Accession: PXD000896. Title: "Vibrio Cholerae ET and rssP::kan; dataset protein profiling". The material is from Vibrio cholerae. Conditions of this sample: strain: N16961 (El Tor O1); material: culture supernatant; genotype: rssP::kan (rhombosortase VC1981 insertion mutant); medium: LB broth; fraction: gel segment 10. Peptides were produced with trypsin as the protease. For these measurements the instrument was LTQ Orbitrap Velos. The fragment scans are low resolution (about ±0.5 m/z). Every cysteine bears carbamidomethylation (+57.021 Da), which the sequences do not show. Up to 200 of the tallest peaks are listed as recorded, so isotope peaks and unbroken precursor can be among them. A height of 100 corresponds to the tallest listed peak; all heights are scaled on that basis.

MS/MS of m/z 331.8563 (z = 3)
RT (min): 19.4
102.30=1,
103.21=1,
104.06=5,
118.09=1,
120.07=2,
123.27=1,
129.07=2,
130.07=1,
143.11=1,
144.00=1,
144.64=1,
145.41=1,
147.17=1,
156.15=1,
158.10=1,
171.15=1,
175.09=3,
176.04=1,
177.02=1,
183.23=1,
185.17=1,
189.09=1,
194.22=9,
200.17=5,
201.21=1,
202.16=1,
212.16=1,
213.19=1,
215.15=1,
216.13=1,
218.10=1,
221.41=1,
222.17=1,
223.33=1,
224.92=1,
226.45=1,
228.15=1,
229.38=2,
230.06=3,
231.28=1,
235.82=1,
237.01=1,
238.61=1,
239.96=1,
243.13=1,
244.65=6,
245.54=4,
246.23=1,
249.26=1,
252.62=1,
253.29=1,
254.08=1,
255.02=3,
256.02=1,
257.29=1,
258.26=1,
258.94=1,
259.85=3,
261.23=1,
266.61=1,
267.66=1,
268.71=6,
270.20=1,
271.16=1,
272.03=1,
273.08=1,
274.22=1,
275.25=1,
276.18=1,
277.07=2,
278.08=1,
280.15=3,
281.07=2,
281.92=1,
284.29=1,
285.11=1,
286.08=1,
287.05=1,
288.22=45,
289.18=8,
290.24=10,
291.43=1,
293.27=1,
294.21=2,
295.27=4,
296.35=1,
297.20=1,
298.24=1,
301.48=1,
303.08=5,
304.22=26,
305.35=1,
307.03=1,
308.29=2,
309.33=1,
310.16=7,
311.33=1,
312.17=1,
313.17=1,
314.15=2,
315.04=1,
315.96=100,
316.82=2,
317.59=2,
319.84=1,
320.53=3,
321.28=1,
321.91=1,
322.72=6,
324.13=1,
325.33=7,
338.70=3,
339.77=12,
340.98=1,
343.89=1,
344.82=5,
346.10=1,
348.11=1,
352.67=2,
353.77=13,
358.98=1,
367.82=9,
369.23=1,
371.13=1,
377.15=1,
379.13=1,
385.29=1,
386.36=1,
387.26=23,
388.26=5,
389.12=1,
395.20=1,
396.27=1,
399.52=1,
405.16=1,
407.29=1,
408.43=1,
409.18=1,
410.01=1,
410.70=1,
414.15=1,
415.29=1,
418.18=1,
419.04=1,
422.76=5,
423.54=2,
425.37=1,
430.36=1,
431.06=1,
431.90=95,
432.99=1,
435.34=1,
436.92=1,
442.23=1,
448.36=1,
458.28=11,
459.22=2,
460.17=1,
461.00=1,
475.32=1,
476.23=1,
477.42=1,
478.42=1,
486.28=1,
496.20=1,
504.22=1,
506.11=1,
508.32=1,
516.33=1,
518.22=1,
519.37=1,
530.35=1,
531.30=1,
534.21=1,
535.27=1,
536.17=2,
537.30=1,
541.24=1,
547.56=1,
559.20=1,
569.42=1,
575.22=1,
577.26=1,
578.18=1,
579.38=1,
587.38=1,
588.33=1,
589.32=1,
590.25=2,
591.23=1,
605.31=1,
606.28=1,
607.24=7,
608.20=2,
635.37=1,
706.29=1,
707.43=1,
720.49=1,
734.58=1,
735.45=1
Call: MKFEAVLR
Chance of being right: 0.99
Calculated monoisotopic mass: 992.5477 Da
Intensity explained: 46%
Bonds covered: 6 of 7
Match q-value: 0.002
Protein's organism: Vibrio cholerae
Labelled peaks:
| m/z | ion |
|---|---|
| 175.09 | y1+ |
| 194.22 | y3++ |
| 268.71 | b4++ |
| 288.22 | y2+ |
| 304.22 | b5++ |
| 353.77 | b6++ |
| 367.82 | y6++ |
| 387.26 | y3+ |
| 388.26 | y3+ iso1 |
| 431.90 | y7++ |
| 458.28 | y4+ |
| 459.22 | y4+ iso1 |
| 536.17 | b4+ |
| 537.30 | b4+ iso1 |
| 607.24 | b5+ |
| 608.20 | b5+ iso1 |